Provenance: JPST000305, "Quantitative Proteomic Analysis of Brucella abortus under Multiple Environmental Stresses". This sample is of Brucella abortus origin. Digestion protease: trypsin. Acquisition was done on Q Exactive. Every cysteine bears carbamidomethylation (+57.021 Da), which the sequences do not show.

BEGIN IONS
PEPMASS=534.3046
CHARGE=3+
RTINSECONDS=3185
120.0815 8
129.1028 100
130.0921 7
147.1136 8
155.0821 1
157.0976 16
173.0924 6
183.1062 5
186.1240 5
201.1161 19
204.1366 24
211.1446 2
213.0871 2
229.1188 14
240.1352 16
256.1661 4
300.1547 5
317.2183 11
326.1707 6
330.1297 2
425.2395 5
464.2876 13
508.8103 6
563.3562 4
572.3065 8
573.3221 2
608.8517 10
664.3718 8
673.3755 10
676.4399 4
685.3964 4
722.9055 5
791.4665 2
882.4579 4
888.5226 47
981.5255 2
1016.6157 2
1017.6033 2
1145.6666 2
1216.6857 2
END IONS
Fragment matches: y1+ +K = 147.1136; y2+ +G = 204.1366; y3+ +L = 317.2183; y4+ +F = 464.2876; y5+ +V = 563.3562; y6+ +L = 676.4399; y7+ +D = 791.4665; y8+ +P = 888.5226; y9+ +K = 1016.6157; y9++ = 508.8103; y10+ +E = 1145.6666; y11+ +A = 1216.6857; y11++ = 608.8517; y12++ +E = 673.3755; y13++ +V = 722.9055; b2+ +GV = 157.0976; b3+ +V = 256.1661; y2-H2O+ = 186.1240; y12-H2O++ = 664.3718; a2+ = 129.1028; int PD = 213.0871; int VE = 229.1188; int VEA = 300.1547; int PDL = 326.1707; int EAE = 330.1297; int PDLV = 425.2395; int PDLVF = 572.3065; int PDLVFL = 685.3964; imm. F = 120.0815
Sequence: GVVEAEKPDLVFLGK
Certainty: high
Modified residues: none
Calculated mass: 1599.8872 Da
Error: +3.0 ppm
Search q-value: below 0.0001
Taxon: Brucella abortus
Precursor neutral mass: 1599.892 Da
Residues the ladder does not order: G1-V2